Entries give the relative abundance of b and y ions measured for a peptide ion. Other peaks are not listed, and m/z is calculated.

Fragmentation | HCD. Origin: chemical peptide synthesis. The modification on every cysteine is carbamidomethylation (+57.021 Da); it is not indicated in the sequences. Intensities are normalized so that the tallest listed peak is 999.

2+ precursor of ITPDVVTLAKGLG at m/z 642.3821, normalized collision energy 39
189.12	66 [y2]
215.14	676 [b2]
246.14	37 [y3]
374.24	999 [y4]
427.22	12 [b4]
445.28	629 [y5]
526.29	50 [b5]
535.32	107 [y11^2]
558.36	223 [y6]
585.84	14 [y12^2]
625.36	127 [b6]
659.41	571 [y7]
758.48	293 [y8]
857.55	120 [y9]
972.57	112 [y10]
1069.63	84 [y11]

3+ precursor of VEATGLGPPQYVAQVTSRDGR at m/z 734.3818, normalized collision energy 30
175.12	35 [y1]
229.12	354 [b2]
232.14	199 [y2]
300.16	120 [b3]
401.20	34 [b4]
458.22	22 [b5]
571.31	26 [b6]
626.33	25 [y11^2]
628.33	18 [b7]
690.35	14 [y12^2]
691.35	15 [y6]
725.38	43 [b8]
738.88	122 [y13^2]
787.41	596 [y14^2]
815.92	999 [y15^2]
872.46	207 [y16^2]
900.97	409 [y17^2]
951.50	329 [y18^2]
987.01	430 [y19^2]
1051.53	77 [y20^2]

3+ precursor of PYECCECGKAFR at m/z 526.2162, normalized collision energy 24
175.12	26 [y1]
261.12	161 [b2]
369.69	30 [y6^2]
390.17	35 [b3]
393.22	88 [y3]
514.23	98 [y8^2]
550.20	28 [b4]
578.34	86 [y5]
594.24	309 [y9^2]
658.76	922 [y10^2]
738.37	49 [y6]
740.29	999 [y11^2]